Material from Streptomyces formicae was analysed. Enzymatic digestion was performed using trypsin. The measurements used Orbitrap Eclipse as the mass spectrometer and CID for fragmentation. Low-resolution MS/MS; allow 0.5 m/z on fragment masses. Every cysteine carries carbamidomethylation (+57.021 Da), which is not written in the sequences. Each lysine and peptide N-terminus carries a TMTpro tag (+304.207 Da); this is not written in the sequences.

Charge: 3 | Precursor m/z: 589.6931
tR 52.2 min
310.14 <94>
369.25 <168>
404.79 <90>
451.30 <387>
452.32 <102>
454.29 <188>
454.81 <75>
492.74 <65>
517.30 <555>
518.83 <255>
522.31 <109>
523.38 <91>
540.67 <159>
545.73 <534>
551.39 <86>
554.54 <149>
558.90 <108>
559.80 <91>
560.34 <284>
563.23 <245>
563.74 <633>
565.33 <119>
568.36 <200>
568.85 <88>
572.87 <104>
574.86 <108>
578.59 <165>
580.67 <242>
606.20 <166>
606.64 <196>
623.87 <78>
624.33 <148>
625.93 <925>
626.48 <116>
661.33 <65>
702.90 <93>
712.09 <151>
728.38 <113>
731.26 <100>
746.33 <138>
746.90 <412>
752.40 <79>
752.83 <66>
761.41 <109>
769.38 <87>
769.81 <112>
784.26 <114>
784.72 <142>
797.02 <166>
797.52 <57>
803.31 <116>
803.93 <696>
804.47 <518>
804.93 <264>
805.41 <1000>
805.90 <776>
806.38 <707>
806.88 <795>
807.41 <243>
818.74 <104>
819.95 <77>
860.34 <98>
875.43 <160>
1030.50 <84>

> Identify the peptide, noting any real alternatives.
KAVEVDATVAR (0.99)

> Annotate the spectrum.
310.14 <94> unknown
369.25 <168> b1²⁺
404.79 <90> b2²⁺
451.30 <387> unknown
452.32 <102> unknown
454.29 <188> b3²⁺
454.81 <75> unknown
492.74 <65> unknown
517.30 <555> y5
518.83 <255> b4²⁺
522.31 <109> unknown
523.38 <91> unknown
540.67 <159> unknown
545.73 <534> unknown
551.39 <86> unknown
554.54 <149> unknown
558.90 <108> unknown
559.80 <91> unknown
560.34 <284> unknown
563.23 <245> unknown
563.74 <633> unknown
565.33 <119> unknown
568.36 <200> b5²⁺
568.85 <88> unknown
572.87 <104> unknown
574.86 <108> unknown
578.59 <165> unknown
580.67 <242> unknown
606.20 <166> unknown
606.64 <196> unknown
623.87 <78> unknown
624.33 <148> unknown
625.93 <925> b6²⁺
626.48 <116> unknown
661.33 <65> b7²⁺
702.90 <93> unknown
712.09 <151> b8²⁺
728.38 <113> unknown
731.26 <100> y7
746.33 <138> unknown
746.90 <412> unknown
752.40 <79> b9-H2O²⁺
752.83 <66> unknown
761.41 <109> b9²⁺
769.38 <87> unknown
769.81 <112> unknown
784.26 <114> unknown
784.72 <142> unknown
797.02 <166> b10²⁺
797.52 <57> unknown
803.31 <116> unknown
803.93 <696> unknown
804.47 <518> unknown
804.93 <264> unknown
805.41 <1000> unknown
805.90 <776> unknown
806.38 <707> unknown
806.88 <795> unknown
807.41 <243> unknown
818.74 <104> unknown
819.95 <77> unknown
860.34 <98> y8
875.43 <160> unknown
1030.50 <84> y10

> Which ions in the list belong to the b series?
b1, b2, b3, b4, b5, b6, b7, b8, b9 and b10.